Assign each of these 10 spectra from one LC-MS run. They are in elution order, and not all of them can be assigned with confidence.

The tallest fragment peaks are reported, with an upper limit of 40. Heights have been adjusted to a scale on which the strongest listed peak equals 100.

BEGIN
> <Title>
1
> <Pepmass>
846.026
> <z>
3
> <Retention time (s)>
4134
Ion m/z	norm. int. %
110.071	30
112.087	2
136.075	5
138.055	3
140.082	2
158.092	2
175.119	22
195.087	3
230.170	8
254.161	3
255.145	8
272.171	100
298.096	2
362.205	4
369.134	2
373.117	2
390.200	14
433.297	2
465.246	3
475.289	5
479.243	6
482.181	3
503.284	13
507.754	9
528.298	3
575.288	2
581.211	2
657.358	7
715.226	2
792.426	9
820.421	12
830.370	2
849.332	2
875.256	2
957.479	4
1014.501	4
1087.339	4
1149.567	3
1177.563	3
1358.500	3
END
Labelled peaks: imm H (110.071); imm R-NH3 (112.087); imm Y (136.075); y1-NH3 (158.092); y1 (175.119); internal HG (195.087); intact tag (230.170); y2-H2O (254.161); y2-NH3 (255.145); y2 (272.171); internal C(+57.02)H (298.096); a1 (362.205); internal C(+57.02)HA (369.134); internal PDC(+57.02) (373.117); b1 (390.200); a2 (475.289); b6²⁺ (479.243); b2 (503.284); b7²⁺ (507.754); internal PDC(+57.02)HA (581.211); b4 (657.358); a5 (792.426); b5 (820.421); y7 (849.332); b6 (957.479); b7 (1014.501); a8 (1149.567); b8 (1177.563); y11 (1358.500)
Peptide call: (+229.16)-C(+57.02)LPGYHGYPDC(+57.02)HAC(+57.02)AC(+57.02)DPR as its M+1 isotope
Chance of being right: 99%
Formula: C103[13C]4H156N31[15N]O32S4
Intensity explained: 91%
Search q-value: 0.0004
Protein: Laminin subunit alpha-5 (Lama5, Q61001)
Location: 625-643
Order not fixed by the main ion series: P3-G4, P9-H12, A13-D17

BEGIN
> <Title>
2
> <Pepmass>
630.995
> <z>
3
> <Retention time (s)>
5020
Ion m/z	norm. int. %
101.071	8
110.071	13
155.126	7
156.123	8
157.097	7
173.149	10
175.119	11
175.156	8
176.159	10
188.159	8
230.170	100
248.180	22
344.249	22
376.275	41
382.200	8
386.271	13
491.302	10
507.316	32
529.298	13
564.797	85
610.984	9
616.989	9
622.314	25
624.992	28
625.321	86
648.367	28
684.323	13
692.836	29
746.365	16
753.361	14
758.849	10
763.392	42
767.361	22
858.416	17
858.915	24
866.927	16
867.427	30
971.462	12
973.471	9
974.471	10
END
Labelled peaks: imm Q (101.071); intact tag (230.170); y1 (376.275); b4²⁺ (382.200); b1 (386.271); y2 (507.316); y8²⁺ (564.797); y9²⁺ (622.314); precursor-H2O³⁺ (624.992); precursor-NH3³⁺ (625.321); b3 (648.367); b10-NH3²⁺ (684.323); b10²⁺ (692.836); b4-NH3 (746.365); y11²⁺ (753.361); b4 (763.392)
Peptide call: (+229.16)-RFDDAVVQSDMK(+229.16) + a sodium ion in place of a proton (+21.982 Da) (site open)
Chance of being right: 35%
Runners-up: anything else - 65%

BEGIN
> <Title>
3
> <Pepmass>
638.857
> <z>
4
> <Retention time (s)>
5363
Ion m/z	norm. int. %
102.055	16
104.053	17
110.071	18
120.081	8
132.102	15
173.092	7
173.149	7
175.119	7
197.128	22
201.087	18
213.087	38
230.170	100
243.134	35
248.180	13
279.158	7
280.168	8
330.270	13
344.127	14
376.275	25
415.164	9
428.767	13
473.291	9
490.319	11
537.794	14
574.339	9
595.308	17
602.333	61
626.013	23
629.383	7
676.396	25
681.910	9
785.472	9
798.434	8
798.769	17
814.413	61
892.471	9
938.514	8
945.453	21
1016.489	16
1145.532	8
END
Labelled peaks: imm E (102.055); intact tag (230.170); y1 (376.275); y2-NH3 (473.291); y2 (490.319); b5²⁺ (537.794); b6²⁺ (595.308); b10³⁺ (626.013); y3 (676.396); y7²⁺ (681.910); y5 (892.471); b10²⁺ (938.514)
Peptide call: (+229.16)-K(+229.16)ENEDDK(+229.16)LTDWNK(+229.16) as its M+1 isotope
Chance of being right: 99%
Formula: C101[13C]16H187N23[15N]4O35
Intensity explained: 35%
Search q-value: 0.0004
Protein: RNA binding motif protein 6 (Rbm6, S4R1W5)
Location: 937-949
Order not fixed by the main ion series: K1-D5, K7-L8, T9-D10

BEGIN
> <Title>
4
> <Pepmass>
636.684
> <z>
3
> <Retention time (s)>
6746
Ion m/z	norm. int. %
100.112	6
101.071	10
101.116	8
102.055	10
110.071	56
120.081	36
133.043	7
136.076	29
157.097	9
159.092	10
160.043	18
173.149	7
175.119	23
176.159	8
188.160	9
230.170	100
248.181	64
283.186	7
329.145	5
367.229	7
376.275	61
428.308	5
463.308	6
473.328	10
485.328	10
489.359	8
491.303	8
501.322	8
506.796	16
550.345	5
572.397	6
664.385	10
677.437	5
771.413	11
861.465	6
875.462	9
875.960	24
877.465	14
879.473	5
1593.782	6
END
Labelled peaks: imm E (102.055); imm H (110.071); intact tag (230.170); b1 (367.229); y1 (376.275); y2 (489.359); y7²⁺ (506.796); y4 (677.437); y12²⁺ (771.413)
Peptide call: (+229.16)-HSEALEALETSIK(+229.16) + a sodium ion in place of a proton (+21.982 Da) (site open)
Chance of being right: 35%
Runners-up: anything else - 65%

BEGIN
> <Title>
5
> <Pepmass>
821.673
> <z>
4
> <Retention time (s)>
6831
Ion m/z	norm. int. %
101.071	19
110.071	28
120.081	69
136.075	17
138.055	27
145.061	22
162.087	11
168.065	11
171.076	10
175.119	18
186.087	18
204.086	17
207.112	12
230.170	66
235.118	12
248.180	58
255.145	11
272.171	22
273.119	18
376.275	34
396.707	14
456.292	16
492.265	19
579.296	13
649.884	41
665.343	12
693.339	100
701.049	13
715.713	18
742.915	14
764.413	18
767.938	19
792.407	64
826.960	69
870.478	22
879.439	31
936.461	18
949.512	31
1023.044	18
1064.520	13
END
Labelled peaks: imm Q (101.071); imm F (120.081); internal SG (145.061); y1 (175.119); internal GQ (186.087); intact tag (230.170); y2-NH3 (255.145); y2 (272.171); internal SGQ (273.119); y4 (456.292); b2 (492.265); b3 (579.296); y9²⁺ (649.884); a4 (665.343); b4 (693.339); y11²⁺ (742.915); a5 (764.413); b5 (792.407); y13²⁺ (826.960); y14²⁺ (870.478); b6 (879.439); b7 (936.461); y16²⁺ (949.512); y17²⁺ (1023.044); b8 (1064.520)
Peptide call: (+229.16)-FDSNVSGQSSFGTSPAADNIEK(+229.16)EALPR as its M+1 isotope
Chance of being right: 99%
Formula: C136[13C]8H226N36[15N]2O49
Intensity explained: 72%
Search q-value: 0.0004
Protein: OCIA domain-containing protein 1 (Ociad1, Q9CRD0)
Location: 134-160
Order not fixed by the main ion series: F1-D2, G12-T13, P15-A16, A17-D18, N19-E23, A24-L25

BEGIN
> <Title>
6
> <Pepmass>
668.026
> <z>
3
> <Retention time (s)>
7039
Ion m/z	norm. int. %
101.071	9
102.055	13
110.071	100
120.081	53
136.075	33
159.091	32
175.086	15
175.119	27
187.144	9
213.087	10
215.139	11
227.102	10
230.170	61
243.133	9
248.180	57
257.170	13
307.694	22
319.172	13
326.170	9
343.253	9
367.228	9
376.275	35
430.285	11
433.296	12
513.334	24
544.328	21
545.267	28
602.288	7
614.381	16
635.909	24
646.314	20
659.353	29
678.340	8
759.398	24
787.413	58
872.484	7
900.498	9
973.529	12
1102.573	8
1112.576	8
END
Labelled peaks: imm Q (101.071); imm E (102.055); y1 (175.119); intact tag (230.170); y3 (319.172); b2 (430.285); b3 (544.328); y5 (545.267); y6 (646.314); b4 (659.353); y7 (759.398); b5 (787.413); y8 (872.484); b6 (900.498); y9 (973.529); y10 (1102.573); b8-H2O (1112.576)
Peptide call: (+229.16)-SLNN(+0.98)QIETLLTPEGSR
Chance of being right: 95%
Formula: C82[13C]4H145N22[15N]O31
Intensity explained: 41%
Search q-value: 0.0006
Protein: Collagen alpha-2(I) chain (Col1a2, Q01149)
Location: 1147-1162
Order not fixed by the main ion series: S1-L2, P12-E13, G14-S15

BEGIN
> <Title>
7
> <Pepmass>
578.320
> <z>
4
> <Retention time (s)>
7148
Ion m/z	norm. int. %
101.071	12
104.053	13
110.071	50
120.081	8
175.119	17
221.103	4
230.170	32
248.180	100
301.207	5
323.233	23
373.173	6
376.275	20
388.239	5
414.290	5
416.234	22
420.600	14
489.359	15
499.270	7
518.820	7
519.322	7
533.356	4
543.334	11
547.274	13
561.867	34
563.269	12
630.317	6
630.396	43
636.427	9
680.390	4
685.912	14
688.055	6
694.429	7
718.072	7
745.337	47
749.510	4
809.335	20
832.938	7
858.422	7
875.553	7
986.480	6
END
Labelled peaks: intact tag (230.170); y1 (376.275); a2 (388.239); b2 (416.234); y2 (489.359); y11²⁺ (680.390)
Peptide call: (+229.16)-GEPGDPAPAWEGLGTVGLK(+229.16) as its M+1 isotope
Chance of being right: 70%
Runners-up: (+229.16)-SVAC(+57.02)MVDSSLGVWVTLK(+229.16) - 5%; anything else - 25%

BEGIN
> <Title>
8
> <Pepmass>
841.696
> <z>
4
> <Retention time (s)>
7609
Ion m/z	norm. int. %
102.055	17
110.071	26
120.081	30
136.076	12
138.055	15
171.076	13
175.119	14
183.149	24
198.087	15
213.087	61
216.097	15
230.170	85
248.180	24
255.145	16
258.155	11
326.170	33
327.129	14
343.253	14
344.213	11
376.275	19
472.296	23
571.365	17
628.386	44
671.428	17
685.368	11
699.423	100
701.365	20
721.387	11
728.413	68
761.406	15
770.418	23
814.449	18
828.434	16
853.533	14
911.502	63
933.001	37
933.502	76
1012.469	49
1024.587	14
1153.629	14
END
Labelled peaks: imm E (102.055); y1 (175.119); internal NT-H2O (198.087); internal PD (213.087); internal NT (216.097); intact tag (230.170); y2-NH3 (255.145); y6-NH3²⁺ (326.170); b1 (343.253); b2 (472.296); b3 (571.365); b4 (628.386); a5 (671.428); y10²⁺ (685.368); b5 (699.423); y12²⁺ (770.418); internal PIDVAK(+229.16) (853.533); b7 (911.502); y15²⁺ (933.001); y15²⁺+i (933.502); y9 (1012.469); b8 (1024.587); b9 (1153.629)
Peptide call: (+229.16)-IEVGAPDLENTEPIDVAK(+229.16)PC(+57.02)SPMPAPR as its M+2 isotope
Chance of being right: 98%
Formula: C141[13C]8H243N35[15N]2O46S2
Intensity explained: 69%
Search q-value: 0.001
Protein: Anillin (Anln, Q8K298)
Location: 76-102
Order not fixed by the main ion series: P6-D7, N10-E12, P13-D15, V16-A17, P19-P26

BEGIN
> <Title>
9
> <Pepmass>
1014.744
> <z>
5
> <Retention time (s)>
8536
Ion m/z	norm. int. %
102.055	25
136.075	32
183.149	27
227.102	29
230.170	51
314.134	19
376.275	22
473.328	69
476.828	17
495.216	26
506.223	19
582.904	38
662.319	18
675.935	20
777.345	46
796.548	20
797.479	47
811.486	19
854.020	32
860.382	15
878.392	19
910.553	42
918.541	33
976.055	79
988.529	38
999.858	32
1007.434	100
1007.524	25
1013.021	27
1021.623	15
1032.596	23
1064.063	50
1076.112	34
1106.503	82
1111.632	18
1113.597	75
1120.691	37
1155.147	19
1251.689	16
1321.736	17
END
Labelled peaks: imm E (102.055); imm Y (136.075); internal PE (227.102); intact tag (230.170); internal PES (314.134); y1 (376.275); y2 (473.328); y6²⁺ (476.828); y8²⁺ (582.904); b4 (662.319); y10²⁺ (675.935); b5 (777.345); y5 (796.548); y12²⁺ (797.479); internal PNK(+229.16)EI (811.486); y13²⁺ (854.020); b6-H2O (860.382); b6 (878.392); internal PNK(+229.16)EIV (910.553); y14²⁺ (918.541); y15²⁺ (976.055); b7 (1007.434); b14²⁺ (1007.524); y16²⁺ (1032.596); b15²⁺ (1064.063); y17²⁺ (1076.112); b8 (1106.503); y18²⁺ (1111.632); b16²⁺ (1113.597); y19²⁺ (1155.147)
Peptide call: (+229.16)-ESSEDTEVPLPNK(+229.16)EIVPESGYSASIDEINEADLVRPLLPK(+229.16) as its M+2 isotope
Chance of being right: 99%
Formula: C215[13C]12H367N50[15N]3O76
Intensity explained: 82%
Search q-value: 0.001
Protein: Protein SON (Son, Q9QX47)
Location: 1726-1765
Order not fixed by the main ion series: E1-E4, P9-E14, P17-Y21, N29-E30, A31-D32, L33-V34, P36-L38

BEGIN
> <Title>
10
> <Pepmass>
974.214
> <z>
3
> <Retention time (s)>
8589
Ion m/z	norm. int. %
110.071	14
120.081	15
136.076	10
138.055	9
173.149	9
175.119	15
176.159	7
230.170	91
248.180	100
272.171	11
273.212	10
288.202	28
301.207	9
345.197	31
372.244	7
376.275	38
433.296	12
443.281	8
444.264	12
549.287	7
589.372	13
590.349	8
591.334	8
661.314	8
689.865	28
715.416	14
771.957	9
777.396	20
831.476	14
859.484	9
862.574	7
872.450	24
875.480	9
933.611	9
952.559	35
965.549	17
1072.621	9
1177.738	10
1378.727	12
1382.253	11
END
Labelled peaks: intact tag (230.170); y1 (376.275); y10²⁺ (689.865); b9²⁺ (715.416); b10²⁺ (771.957); y13²⁺ (831.476); y6 (933.611); y10 (1378.727)
Peptide call: (+229.16)-GELK(+229.16)PM(+15.99)Q(+0.98)VALSQDDLTVLMK(+229.16)
Chance of being right: 20%
Runners-up: (+229.16)-VITEYLNAQESAK(+229.16)SARLNLWR - 15%; anything else - 65%

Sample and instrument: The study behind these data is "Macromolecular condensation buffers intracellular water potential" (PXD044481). Sample: Mus musculus. Primary mouse lung fibroblasts were adapted for two weeks to different temperatures and medium osmolarities to study proteome and phosphoproteome adaptation to changes in water potential. Ten samples (five conditions in duplicate) were TMT-labelled, pooled and fractionated. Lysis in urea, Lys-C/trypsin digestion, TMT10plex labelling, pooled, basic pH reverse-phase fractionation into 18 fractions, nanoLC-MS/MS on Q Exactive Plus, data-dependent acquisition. The sample: material: primary lung fibroblasts; tmt channels: control, hypoosmotic, hyperosmotic, low temperature, high temperature (duplicates) mixed in one run. The peptides result from digestion with trypsin. Frag. method: HCD.